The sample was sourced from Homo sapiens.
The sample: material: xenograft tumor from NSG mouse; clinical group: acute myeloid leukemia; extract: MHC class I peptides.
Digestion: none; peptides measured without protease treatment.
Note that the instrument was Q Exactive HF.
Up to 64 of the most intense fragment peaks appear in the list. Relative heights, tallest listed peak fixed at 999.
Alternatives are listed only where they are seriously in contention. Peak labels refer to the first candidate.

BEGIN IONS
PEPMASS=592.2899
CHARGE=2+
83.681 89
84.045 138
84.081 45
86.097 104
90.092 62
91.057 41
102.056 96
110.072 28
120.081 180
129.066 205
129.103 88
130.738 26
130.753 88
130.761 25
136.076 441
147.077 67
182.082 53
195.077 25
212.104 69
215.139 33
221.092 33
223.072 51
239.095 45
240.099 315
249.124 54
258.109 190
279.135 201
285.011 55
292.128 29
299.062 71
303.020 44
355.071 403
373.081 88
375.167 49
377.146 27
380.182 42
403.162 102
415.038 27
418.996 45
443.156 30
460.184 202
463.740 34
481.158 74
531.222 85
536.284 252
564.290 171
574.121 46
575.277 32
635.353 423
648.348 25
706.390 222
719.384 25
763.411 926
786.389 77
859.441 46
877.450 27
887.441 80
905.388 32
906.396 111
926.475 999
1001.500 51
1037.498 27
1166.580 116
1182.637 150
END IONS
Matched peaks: 182.082: y1 +Y, 279.135: y2 +P, 380.182: y3 +T, 536.284: y4 +R, 635.353: y5 +V, 706.390: y6 +A, 763.411: y7 +G, 926.475: y8 +Y, 463.740: y8^2, 258.109: b2 +EQ, 1037.498: y9-NH3, 240.099: b2-H2O, 403.162: b3-H2O, 460.184: b4-H2O, 531.222: b5-H2O, 786.389: b7-H2O, 887.441: b8-H2O, 102.056: a1, 129.066: GA internal, 221.092: YG internal, 292.128: QY internal, 84.045: E-H2O immonium, 136.076: Y immonium
Plausible peptides:
1. EQYGAVRTPY (prob. 99%)
Mods: none
Chemical formula: C53H78N14O17
Mass error: -1.4 ppm
Matched intensity: 64%
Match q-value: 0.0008
Measured neutral mass: 1182.565 Da
Residues the ladder does not order: E1-Q2